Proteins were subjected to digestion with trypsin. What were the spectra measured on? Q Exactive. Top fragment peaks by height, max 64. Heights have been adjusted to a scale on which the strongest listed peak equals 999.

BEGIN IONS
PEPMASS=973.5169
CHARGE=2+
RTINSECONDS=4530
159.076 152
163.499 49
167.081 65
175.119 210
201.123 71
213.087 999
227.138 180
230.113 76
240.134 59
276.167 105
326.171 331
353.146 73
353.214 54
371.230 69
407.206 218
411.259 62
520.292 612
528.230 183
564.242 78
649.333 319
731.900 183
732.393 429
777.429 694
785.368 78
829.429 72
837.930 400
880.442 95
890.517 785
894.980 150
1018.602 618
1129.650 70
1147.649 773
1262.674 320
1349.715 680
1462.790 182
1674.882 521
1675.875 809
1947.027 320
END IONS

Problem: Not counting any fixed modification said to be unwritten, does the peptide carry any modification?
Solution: No.

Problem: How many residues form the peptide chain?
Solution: It has 17 residues.

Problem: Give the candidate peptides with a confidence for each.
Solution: SALPDLSDEKLKELMTR
Certainty: high, 99%

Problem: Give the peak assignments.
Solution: 175.119 (y1 +R); 276.167 (y2 +T); 407.206 (y3 +M); 520.292 (y4 +L); 649.333 (y5 +E); 777.429 (y6 +K); 890.517 (y7 +L); 1018.602 (y8 +K); 1147.649 (y9 +E); 1262.674 (y10 +D); 1349.715 (y11 +S); 1462.790 (y12 +L); 731.900 (y12(2+)); 1674.882 (y14 +PD); 837.930 (y14(2+)); 159.076 (b2 +SA); 1129.650 (y9-18); 829.429 (y14-17(2+)); 201.123 (LS internal); 213.087 (PD internal); 326.171 (LPD internal); 371.230 (EKL internal); 528.230 (PDLSD internal); 1675.875 (y14 13C)

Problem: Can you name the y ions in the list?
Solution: y1, y2, y3, y4, y5, y6, y7, y8, y9, y10, y11, y12 and y14.

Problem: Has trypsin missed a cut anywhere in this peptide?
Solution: The sequence shows 2: after K10 and K12.

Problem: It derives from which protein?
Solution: Pyruvate dehydrogenase E1 component subunit alpha (pdhA, A0A0B6ALP0), residues 39 to 55.

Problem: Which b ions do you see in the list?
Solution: b2.